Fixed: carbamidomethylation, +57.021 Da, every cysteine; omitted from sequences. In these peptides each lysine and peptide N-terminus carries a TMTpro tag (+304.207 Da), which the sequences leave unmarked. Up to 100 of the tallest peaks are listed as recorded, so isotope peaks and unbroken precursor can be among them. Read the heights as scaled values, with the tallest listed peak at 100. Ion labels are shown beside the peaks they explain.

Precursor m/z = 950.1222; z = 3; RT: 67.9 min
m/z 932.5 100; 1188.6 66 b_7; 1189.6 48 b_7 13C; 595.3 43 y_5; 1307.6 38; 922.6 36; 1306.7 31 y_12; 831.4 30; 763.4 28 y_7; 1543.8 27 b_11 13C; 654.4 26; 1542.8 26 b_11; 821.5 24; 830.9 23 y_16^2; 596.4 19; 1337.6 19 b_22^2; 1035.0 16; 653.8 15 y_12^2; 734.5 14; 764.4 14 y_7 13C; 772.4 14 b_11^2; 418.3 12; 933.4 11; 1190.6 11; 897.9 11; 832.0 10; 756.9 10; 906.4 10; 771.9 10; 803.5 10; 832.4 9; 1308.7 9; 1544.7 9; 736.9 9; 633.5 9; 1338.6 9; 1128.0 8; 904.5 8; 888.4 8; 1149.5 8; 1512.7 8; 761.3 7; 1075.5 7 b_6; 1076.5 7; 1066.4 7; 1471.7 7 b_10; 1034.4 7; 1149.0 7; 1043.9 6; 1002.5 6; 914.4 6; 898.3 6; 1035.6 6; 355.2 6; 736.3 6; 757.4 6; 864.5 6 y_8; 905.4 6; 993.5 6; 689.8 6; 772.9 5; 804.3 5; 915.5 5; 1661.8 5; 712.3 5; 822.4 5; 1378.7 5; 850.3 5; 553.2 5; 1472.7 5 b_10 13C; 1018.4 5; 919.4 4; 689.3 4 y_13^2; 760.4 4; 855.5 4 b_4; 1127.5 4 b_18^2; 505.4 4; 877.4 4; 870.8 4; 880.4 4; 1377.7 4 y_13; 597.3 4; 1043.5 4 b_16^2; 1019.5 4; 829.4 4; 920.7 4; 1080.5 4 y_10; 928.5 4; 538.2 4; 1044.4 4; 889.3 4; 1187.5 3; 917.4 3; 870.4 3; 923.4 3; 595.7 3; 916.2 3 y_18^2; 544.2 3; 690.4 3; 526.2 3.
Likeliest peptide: YEEEYGLPDAAPEDTTPAPPPER (confident)
Modified residues: only the fixed ones; Formula: C120[13C]7H187N27[15N]2O45; Calculated mass: 2847.3411 Da; Precursor error: +1.3 ppm; Intensity explained: 36%; Backbone bonds with an ion: 11 of 22; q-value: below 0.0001; Protein: Nucleic acid/nucleotide deaminase of polymorphic system toxin (KY5_3319c, A0A291QA14); Protein positions: 80-102; Stretches of unproven order: Y1-E4, P8-A10, P12-E13, D14-T15, P17-A18, P19-E22

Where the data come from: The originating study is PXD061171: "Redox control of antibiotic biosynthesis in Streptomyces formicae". The material is from Streptomyces formicae. Recorded for this sample: material: whole-cell biomass; medium: SFM agar; time: 5 days growth. The proteins underwent trypsin digestion. The instrument in this experiment was Orbitrap Eclipse; ions were fragmented by CID. Fragments were measured at unit resolution, so match them within 0.5 m/z.